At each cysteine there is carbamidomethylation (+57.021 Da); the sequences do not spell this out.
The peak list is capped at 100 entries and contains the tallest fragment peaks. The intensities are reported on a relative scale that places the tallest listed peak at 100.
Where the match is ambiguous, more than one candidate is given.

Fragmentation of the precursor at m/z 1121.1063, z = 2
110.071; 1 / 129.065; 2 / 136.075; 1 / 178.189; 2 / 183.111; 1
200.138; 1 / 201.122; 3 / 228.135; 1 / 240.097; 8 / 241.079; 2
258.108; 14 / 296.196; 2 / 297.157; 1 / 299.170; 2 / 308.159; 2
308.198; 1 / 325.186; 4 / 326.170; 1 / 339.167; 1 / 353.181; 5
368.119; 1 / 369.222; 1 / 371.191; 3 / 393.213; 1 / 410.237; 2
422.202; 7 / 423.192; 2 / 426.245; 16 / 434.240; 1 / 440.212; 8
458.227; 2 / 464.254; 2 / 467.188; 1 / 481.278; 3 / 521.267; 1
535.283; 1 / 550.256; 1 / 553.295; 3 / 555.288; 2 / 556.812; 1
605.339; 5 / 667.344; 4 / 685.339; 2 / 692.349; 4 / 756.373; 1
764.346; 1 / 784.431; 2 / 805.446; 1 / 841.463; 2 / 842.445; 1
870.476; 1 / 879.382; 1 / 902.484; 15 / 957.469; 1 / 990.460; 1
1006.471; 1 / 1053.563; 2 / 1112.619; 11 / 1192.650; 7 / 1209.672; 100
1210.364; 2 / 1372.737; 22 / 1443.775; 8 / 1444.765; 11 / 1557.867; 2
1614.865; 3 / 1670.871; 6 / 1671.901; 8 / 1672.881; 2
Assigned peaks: 110.071 (Imm-H); 136.075 (Imm-Y); 183.111 (int IS-H2O); 201.122 (int IS); 228.135 (int IGG); 240.097 (b2-H2O); 241.079 (b2-NH3); 258.108 (b2); 299.170 (int GGLA); 308.198 (int PPL); 353.181 (b3-H2O); 369.222 (y3); 371.191 (b3); 426.245 (y4); 440.212 (b4-H2O); 458.227 (b4); 553.295 (b5-H2O); 555.288 (y5); 556.812 (y10²⁺); 605.339 (y11²⁺); 667.344 (b7-H2O); 692.349 (y6); 902.484 (y8); 1112.619 (y10); 1192.650 (y11-NH3); 1209.672 (y11); 1372.737 (y12); 1443.775 (y13)
Sequence: EQISIGGLAYPPLPLHEGPPR (prob. 99%)
Mods: none; Calculated mass: 2240.1954 Da; Precursor mass error: +1.2 ppm; Intensity explained: 73%; Bond coverage: 12 of 20; Stretches of unproven order: E1-Q2, I5-L8, P12-L13, P14-L15, P19-R21

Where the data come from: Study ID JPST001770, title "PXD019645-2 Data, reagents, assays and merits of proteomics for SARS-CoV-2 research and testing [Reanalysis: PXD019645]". Digestion enzyme: trypsin. Spectra from Orbitrap Fusion Lumos.